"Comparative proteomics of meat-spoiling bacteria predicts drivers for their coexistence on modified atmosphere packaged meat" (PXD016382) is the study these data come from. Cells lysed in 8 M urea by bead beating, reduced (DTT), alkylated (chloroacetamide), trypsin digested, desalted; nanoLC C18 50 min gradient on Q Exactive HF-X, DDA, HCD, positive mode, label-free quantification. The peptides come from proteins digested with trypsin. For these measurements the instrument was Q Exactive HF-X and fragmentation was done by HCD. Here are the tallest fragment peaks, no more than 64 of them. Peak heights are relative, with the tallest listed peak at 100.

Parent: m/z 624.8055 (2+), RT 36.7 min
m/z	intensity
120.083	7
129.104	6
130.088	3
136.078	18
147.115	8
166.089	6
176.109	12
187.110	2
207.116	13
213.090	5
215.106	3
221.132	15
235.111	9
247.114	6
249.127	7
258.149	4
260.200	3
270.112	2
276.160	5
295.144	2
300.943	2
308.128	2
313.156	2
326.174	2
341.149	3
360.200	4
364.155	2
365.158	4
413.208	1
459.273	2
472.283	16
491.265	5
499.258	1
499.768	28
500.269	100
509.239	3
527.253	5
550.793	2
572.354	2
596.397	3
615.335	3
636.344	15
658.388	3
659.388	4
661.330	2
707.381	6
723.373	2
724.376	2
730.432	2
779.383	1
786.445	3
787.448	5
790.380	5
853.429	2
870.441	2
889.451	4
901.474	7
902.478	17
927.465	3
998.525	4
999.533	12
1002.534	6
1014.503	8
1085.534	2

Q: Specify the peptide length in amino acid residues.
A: Length: 12 residues.

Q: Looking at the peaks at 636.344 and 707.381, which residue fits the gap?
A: Observed difference: 71.037. Matching residue: alanine (A). Residue mass: 71.037.

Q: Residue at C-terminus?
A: Lysine [K].

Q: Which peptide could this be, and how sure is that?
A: YASGYAPGSTFK
Assignment confidence: confident

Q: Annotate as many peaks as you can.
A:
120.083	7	imm(F)
129.104	6	y1-18
130.088	3	y1-17
136.078	18	imm(Y)
147.115	8	y1
166.089	6	unassigned
176.109	12	unassigned
187.110	2	unassigned
207.116	13	a2
213.090	5	unassigned
215.106	3	unassigned
221.132	15	unassigned
235.111	9	b2
247.114	6	unassigned
249.127	7	unassigned
258.149	4	unassigned
260.200	3	unassigned
270.112	2	unassigned
276.160	5	unassigned
295.144	2	unassigned
300.943	2	unassigned
308.128	2	internal-SGY
313.156	2	internal-APGS
326.174	2	unassigned
341.149	3	unassigned
360.200	4	unassigned
364.155	2	unassigned
365.158	4	unassigned
413.208	1	unassigned
459.273	2	unassigned
472.283	16	unassigned
491.265	5	unassigned
499.258	1	unassigned
499.768	28	unassigned
500.269	100	unassigned
509.239	3	unassigned
527.253	5	unassigned
550.793	2	unassigned
572.354	2	unassigned
596.397	3	unassigned
615.335	3	unassigned
636.344	15	y6
658.388	3	unassigned
659.388	4	unassigned
661.330	2	unassigned
707.381	6	y7
723.373	2	unassigned
724.376	2	unassigned
730.432	2	unassigned
779.383	1	unassigned
786.445	3	unassigned
787.448	5	unassigned
790.380	5	unassigned
853.429	2	unassigned
870.441	2	y8
889.451	4	unassigned
901.474	7	unassigned
902.478	17	unassigned
927.465	3	y9
998.525	4	unassigned
999.533	12	unassigned
1002.534	6	unassigned
1014.503	8	y10
1085.534	2	y11

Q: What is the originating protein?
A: Penicillin-binding transpeptidase domain-containing protein (RAK27_00965, A0AAW9JLF4, Carnobacterium maltaromaticum), residues 414 to 425.

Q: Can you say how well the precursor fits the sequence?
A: The mass error is +11.4 ppm, as the calculated m/z is 624.7984.

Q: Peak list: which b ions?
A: b2.